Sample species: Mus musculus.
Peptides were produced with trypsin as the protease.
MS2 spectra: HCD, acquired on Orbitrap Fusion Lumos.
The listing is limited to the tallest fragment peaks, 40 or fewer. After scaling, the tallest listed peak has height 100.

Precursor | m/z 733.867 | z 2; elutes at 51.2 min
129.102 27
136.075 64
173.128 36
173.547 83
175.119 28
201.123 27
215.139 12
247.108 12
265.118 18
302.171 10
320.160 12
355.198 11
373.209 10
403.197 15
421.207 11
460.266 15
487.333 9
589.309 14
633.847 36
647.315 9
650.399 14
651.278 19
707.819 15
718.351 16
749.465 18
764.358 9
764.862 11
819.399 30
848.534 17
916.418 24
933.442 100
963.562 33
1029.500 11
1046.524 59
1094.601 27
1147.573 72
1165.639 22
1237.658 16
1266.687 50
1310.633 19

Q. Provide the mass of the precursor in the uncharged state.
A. 1465.719 Da, found by subtracting 1.00728 from the m/z and multiplying the difference by 2.

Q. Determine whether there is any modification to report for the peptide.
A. No reportable modification.

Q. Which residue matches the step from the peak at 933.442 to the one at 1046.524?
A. Observed 113.082, residue mass 113.084, matched to leucine or isoleucine (L/I).

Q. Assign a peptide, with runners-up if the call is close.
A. GVYTLNTEEWVR
Probability correct: 0.99

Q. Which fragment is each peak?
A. y1 (175.119), y3 (460.266), y4 (589.309), y5 (718.351), y6 (819.399), y7 (933.442), y8 (1046.524), y9 (1147.573), y10 (1310.633), b3 (320.160), b4 (421.207), y7-17 (916.418), y8-17 (1029.500), b4-18 (403.197), a2 (129.102), int TL (215.139), int YT-18 (247.108), int YT (265.118), imm. Y (136.075)

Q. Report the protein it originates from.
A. Schlafen family member 9 (Slfn9, B1ARD6), residues 336 to 347 (shared; other genes: 2).